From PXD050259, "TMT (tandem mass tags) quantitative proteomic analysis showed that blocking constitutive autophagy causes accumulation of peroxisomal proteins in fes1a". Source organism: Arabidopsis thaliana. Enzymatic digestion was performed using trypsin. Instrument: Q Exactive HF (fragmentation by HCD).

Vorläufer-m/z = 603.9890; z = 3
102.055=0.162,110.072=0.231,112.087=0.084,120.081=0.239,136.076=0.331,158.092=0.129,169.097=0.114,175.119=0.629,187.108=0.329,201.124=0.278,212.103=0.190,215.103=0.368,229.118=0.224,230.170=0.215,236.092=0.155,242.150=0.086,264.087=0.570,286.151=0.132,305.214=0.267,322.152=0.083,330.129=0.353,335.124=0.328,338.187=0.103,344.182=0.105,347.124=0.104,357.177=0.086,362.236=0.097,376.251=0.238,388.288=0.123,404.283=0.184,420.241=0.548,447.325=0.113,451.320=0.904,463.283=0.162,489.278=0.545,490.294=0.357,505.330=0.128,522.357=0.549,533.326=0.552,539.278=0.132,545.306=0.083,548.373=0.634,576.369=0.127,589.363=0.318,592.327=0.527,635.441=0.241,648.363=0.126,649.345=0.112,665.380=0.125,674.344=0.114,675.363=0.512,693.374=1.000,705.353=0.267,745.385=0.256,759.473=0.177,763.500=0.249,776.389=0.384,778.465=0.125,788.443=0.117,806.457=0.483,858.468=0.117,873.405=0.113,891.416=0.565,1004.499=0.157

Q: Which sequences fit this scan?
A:
- (+304.21)-ASETLLDATDSVQR (0.99)

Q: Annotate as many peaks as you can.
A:
| m/z | ion |
|---|---|
| 175.12 | y1 +R |
| 489.28 | y4 +SVQ |
| 705.35 | y6 +TD |
| 776.39 | y7 +A |
| 891.42 | y8 +D |
| 1004.50 | y9 +L |
| 674.34 | y12^2 +ETL |
| 376.25 | b1 +(+304.21)-A |
| 463.28 | b2 +S |
| 592.33 | b3 +E |
| 693.37 | b4 +T |
| 806.46 | b5 +L |
| 158.09 | y1-NH3 |
| 286.15 | y2-NH3 |
| 873.41 | y8-H2O |
| 675.36 | b4-H2O |
| 788.44 | b5-H2O |
| 665.38 | a4 |
| 778.47 | a5 |
| 344.18 | int(ETL) |
| 102.06 | E immonium |
| 112.09 | R-NH3 immonium |
| 305.21 | whole tag |

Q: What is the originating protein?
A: Vacuolar fusion protein CCZ1 homolog B (CCZ1B, C0Z274), residues 471 to 484; it is shared, with other genes numbering 3.